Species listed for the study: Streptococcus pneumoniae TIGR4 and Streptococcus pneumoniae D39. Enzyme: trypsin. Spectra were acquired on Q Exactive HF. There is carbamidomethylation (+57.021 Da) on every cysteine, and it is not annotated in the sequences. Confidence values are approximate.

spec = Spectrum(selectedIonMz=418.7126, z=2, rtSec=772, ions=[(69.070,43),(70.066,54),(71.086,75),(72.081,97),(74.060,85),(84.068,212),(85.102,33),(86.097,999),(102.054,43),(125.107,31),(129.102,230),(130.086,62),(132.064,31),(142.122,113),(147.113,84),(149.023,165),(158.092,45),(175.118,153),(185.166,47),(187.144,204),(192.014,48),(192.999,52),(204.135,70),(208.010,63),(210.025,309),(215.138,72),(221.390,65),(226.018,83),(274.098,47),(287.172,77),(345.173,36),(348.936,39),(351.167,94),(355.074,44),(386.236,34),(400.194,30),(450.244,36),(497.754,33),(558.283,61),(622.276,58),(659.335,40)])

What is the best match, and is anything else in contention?
ITGDVM(+15.99)GK
Conf.: 99%

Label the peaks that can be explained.
y1 = 147.11; y2 = 204.14; y3 = 351.17; y4 = 450.24; y6 = 622.28; b2 = 215.14; y1-H2O = 129.10; y1-NH3 = 130.09; y3-CH4SO = 287.17; y4-CH4SO = 386.24; y7-CH4SO = 659.34; a2 = 187.14; imm. V = 72.08; imm. T = 74.06; imm. L/I = 86.10